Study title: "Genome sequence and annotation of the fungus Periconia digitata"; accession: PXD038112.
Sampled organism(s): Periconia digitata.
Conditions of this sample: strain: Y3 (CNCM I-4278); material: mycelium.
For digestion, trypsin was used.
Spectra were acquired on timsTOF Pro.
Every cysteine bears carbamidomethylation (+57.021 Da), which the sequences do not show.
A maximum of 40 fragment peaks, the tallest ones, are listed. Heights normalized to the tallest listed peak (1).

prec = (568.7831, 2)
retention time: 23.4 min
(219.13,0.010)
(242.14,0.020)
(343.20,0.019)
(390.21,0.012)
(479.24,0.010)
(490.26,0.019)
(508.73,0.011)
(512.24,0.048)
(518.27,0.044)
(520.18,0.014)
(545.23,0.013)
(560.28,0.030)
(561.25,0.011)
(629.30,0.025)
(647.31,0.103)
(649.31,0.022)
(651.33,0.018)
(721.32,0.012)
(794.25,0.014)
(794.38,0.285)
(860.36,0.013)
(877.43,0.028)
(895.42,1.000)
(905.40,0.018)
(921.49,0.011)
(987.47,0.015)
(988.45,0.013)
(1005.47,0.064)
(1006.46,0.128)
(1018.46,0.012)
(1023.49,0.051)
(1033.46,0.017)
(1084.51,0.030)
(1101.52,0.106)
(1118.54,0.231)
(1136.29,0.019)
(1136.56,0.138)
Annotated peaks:
- 390.21: y3 +GWK
- 518.27: y5 +GA
- 647.31: y6 +E
- 794.38: y7 +F
- 895.42: y8 +T
- 1023.49: y9 +Q
- 512.24: y9^2
- 242.14: b2 +LQ
- 343.20: b3 +T
- 490.26: b4 +F
- 629.30: y6-H2O
- 1005.47: y9-H2O
- 1006.46: y9-NH3
- 560.28: p-NH3^2
- 1136.56: p
Sequences that fit: {"LQTFEGAGWK": "very strong"}
Modifications: none; Calculated mass: 1135.5662 Da; Share of listed intensity explained: 75%; Bond coverage: 6 of 9; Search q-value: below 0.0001; From protein: 1,3-beta-glucanosyltransferase (PDIGIT_LOCUS2756, A0A9W4U6I7); Location: 233-242; Protein's organism: Periconia digitata; Measured neutral mass: 1135.552 Da